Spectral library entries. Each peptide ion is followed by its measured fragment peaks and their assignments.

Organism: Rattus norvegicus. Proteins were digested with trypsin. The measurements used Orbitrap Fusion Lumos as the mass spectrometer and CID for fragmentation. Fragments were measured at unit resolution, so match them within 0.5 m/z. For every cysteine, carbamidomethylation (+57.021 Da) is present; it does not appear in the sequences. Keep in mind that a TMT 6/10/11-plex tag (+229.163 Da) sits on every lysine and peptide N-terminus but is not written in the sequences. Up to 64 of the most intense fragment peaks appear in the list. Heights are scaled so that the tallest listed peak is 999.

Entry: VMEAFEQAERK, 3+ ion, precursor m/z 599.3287
230.21;159 266.79;121(y2(2+)) 301.25;43(a1) 329.31;67(b1) 376.26;181(y1) 377.24;40(y1+i)
413.34;32 422.13;110 430.97;481(y5(2+)) 459.89;131(b6-H2O(2+)) 486.21;39 499.60;43
500.41;47 508.57;33 509.27;244 515.35;63(y2-NH3) 516.52;46 517.22;37
528.26;34 540.24;33 549.98;94 568.95;46(y7(2+)) 571.31;47(b3-H2O) 576.46;41
578.48;155 579.71;46 581.44;68 583.88;33 584.94;42 585.61;46
587.55;35 588.42;39 589.30;102(b3) 590.51;113 593.63;190(precursor-H2O(3+)) 644.33;77
645.41;45 654.75;42 660.35;151(b4) 661.42;56 668.87;71(y9(2+)) 699.34;42
702.11;34 711.00;106(b10(2+)) 715.43;72(y4-NH3) 719.96;175 720.75;150 734.58;334(y10(2+))
735.39;54 784.11;165 807.38;105(b5) 808.33;63(b5+i) 811.15;111 811.95;63
812.89;33 819.69;999 820.54;649 821.58;299 822.36;60 826.46;57
833.56;42 936.45;175(b6) 937.46;91(b6+i) 1264.62;47(b9)
Chance of being right: 99%

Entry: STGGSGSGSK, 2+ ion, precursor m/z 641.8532
230.20;235 289.17;39(a1) 317.20;94(b1) 374.21;31 376.21;106(y1 or y6(2+)) 390.25;61(a2)
418.23;82(b2) 463.35;42(y2) 475.10;76 520.33;118(y3) 532.26;98(b4) 563.01;88
564.45;27 575.61;35 584.60;118 585.36;52 591.27;29 595.73;41
600.11;50 601.66;85 606.31;537 607.41;83 609.19;215 609.94;259
610.86;63 611.72;28 614.62;28 617.81;143 619.64;386 620.61;33
623.82;557 625.99;28 626.84;194 629.72;50 632.78;995(precursor-H2O(2+)) 633.78;47
636.07;57 659.68;66 664.36;187(y5) 676.27;67(b6) 735.40;27(a7) 751.41;126(y6)
763.41;99(b7) 808.38;138(y7) 820.26;45(b8) 865.47;252(y8) 889.40;33(b9-H2O) 907.43;65(b9)
925.41;174 966.52;287(y9) 967.63;38(y9+i) 1011.24;32 1035.53;28 1053.48;344
1054.43;33 1089.54;38 1106.57;61 1107.52;64 1108.66;54 1124.60;999
1125.57;482 1126.58;195 1128.54;202 1129.62;27
Chance of being right: 99%

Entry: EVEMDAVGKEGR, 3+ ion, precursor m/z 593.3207
230.16;19 232.17;61(y2) 359.26;28(b1) 388.33;22(y5(2+)) 437.69;11 458.25;20(b2)
464.55;20 473.37;999(y7(2+)) 521.96;11 544.30;12 584.17;13 587.29;98(b3)
661.08;11 709.49;39(b9(2+)) 710.43;54(y11(2+)) 711.05;14 714.46;32 715.40;23
718.33;25 758.45;32(y5-NH3) 759.78;22 774.02;266(b10(2+)) 775.14;69 788.46;17
789.44;12 802.23;67 803.05;36 810.75;237 811.60;190 812.54;100
832.45;22 833.37;410(b5) 834.37;98(b5+i) 904.41;36(b6) 905.37;11(b6+i) 1003.46;12(b7)
Chance of being right: 99%

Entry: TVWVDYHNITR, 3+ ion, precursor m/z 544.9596
175.17;29(y1) 276.13;46(y2) 301.14;127 308.61;30 320.63;208(y5(2+)) 321.30;59
344.25;37 358.43;26 384.62;115 389.19;62(y3) 393.45;102 402.34;999(y6(2+) or a2)
406.18;157 415.08;26 430.28;85(b2) 440.32;32 454.30;135 459.86;149(y7(2+))
472.25;27 479.31;36 499.79;27 501.01;38 503.30;410(y4) 504.32;72(y4+i)
509.20;84(y8(2+)) 513.02;32 515.32;33 521.99;28 523.09;89 524.03;70
526.97;135 528.08;25 529.34;58 530.55;73 533.43;79 535.85;116
537.25;57 539.04;309(precursor-H2O(3+)) 565.83;83(b7(2+)) 566.50;30 602.10;62 616.34;152(b3)
617.28;49(b3+i) 623.02;132(b8(2+)) 640.29;229(y5) 641.25;35(y5+i) 679.39;49(b9(2+)) 684.38;158
715.40;80(b4) 716.24;32(b4+i) 721.05;42 729.79;36 737.86;76 738.71;33
747.32;47 763.43;37 803.38;61(y6) 830.33;853(b5) 831.37;204(b5+i) 918.37;103(y7)
931.39;25 932.42;25 993.48;137(b6) 994.49;47(b6+i)
Chance of being right: 99%

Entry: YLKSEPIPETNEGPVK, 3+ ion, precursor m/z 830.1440
376.27;162(y1) 432.43;58(b3(2+)) 475.68;69 526.42;120 540.41;557(b5(2+)) 571.23;47
572.43;260(y3) 573.40;45(y3+i) 588.82;239(b6(2+)) 589.45;123 591.40;123(y9-H2O(2+)) 592.25;38
600.41;383(y9(2+)) 629.41;478(y4) 630.45;142(y4+i) 631.56;494 645.36;999(b7(2+)) 646.00;504
705.44;40(y11(2+)) 740.49;54(y5-H2O) 758.45;293(y5) 759.18;165 777.95;51 800.05;86(b10-H2O(2+))
809.21;131(b10(2+)) 810.34;55 812.75;41 815.09;50 818.34;71 821.37;62
824.42;74 857.01;87(b11-H2O(2+)) 865.97;135(b11(2+)) 866.62;153 872.46;133(y6) 889.85;64
913.00;40 916.77;42 930.74;467(b12(2+)) 931.59;101 950.77;39 959.21;298(b13(2+))
960.30;47 973.55;197(y7) 974.55;76(y7+i) 992.37;54 1048.79;77 1057.51;60
1079.70;153(b5) 1080.58;85(b5+i) 1102.59;46(y8) 1130.49;82 1157.35;79 1166.06;276
1166.84;169 1167.92;64 1182.31;71 1199.71;678(y9) 1200.70;309(y9+i) 1261.85;60
1289.85;477(b7) 1290.87;251(b7+i) 1409.80;120(y11) 1410.88;72(y11+i)
Chance of being right: 99%